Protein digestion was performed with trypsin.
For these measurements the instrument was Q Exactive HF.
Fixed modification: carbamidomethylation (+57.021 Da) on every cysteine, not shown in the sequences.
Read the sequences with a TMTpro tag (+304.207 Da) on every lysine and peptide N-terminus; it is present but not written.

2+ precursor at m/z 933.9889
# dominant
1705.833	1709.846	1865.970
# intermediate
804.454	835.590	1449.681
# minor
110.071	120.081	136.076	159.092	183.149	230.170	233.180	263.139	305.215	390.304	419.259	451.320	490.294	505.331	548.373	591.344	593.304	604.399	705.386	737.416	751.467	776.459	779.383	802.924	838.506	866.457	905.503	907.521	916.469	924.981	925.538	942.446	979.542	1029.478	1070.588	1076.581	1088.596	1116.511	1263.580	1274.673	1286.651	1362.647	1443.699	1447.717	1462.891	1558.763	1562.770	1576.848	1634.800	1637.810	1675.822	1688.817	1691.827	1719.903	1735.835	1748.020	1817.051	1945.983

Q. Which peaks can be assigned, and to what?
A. y2 +PF (263.139); y5 +SSR (593.304); y6 +W (779.383); y7 +Y (942.446); y8 +S (1029.478); y9 +S (1116.511); y10 +F (1263.580); y11 +V (1362.647); y12 +S (1449.681); b2 +IS (505.331); b3 +V (604.399); b4 +F (751.467); b5 +S (838.506); b6 +S (925.538); b7 +Y (1088.596); b8 +W (1274.673); b11++ +SSR (802.924); b6-H2O (907.521); b7-H2O (1070.588); a1 (390.304); precursor-H2O++ (924.981); immonium F (120.081); immonium Y (136.076); immonium W (159.092); cleaved tag (305.215)

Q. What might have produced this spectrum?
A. ISVFSSYWSSRPF
Est. probability: 99%

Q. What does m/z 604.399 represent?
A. The signal at m/z 604.399 is annotated b3: the first 3 residues (ISV), charge 1+.

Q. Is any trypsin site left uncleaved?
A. Zero.

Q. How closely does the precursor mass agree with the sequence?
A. The theoretical m/z is 933.9891, which gives an error of -0.2 ppm.

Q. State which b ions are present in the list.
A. b2, b3, b4, b5, b6, b7, b8 and b11.